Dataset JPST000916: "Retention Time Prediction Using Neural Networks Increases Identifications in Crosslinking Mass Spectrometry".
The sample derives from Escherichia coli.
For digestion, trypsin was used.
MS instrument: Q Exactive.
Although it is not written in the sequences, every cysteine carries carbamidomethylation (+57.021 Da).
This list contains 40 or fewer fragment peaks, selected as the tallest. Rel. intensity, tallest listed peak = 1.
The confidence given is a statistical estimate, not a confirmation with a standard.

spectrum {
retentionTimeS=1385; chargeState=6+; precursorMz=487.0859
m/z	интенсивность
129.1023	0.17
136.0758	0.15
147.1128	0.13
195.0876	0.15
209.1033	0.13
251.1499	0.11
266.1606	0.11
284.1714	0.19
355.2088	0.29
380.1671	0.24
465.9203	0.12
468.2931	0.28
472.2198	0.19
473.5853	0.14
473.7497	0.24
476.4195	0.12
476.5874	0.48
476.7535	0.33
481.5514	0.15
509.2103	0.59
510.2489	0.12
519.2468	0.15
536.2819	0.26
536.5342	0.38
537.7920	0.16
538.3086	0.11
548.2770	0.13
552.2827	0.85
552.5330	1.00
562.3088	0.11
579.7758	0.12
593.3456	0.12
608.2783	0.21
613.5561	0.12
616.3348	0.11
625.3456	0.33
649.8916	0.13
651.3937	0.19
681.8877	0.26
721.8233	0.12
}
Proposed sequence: HGGQEVYHIHM[+15.9949]HLLGGRPLGPM[+15.9949]LAHK, probability 0.99
Mods: oxidation on M11 and oxidation on M22
Theoretical neutral mass: 2916.4752 Da
Bond coverage: 13 of 25
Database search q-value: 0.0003
Organism: Escherichia coli
Order not fixed by the main ion series: H1-G2, G3-Q4, Y7-H10, G15-M22
Peak annotations: {"b5": 509.2103, "y12++": 625.3456, "y3": 355.2088, "y4": 468.2931, "y13++": 681.8877, "b4": 380.1671, "b6": 608.2783, "y2": 284.1714, "y1-H2O": 129.1023, "b12+++": 481.5514, "b2": 195.0876, "b13+++": 519.2468, "imm(Y)": 136.0758, "y1": 147.1128, "y13-CH4SO++": 649.8916, "b12++": 721.8233, "y12-CH4SO++": 593.3456, "prec-CH4SO^6": 476.4195, "b10++": 579.7758, "y2-H2O": 266.1606, "y15+++": 538.3086}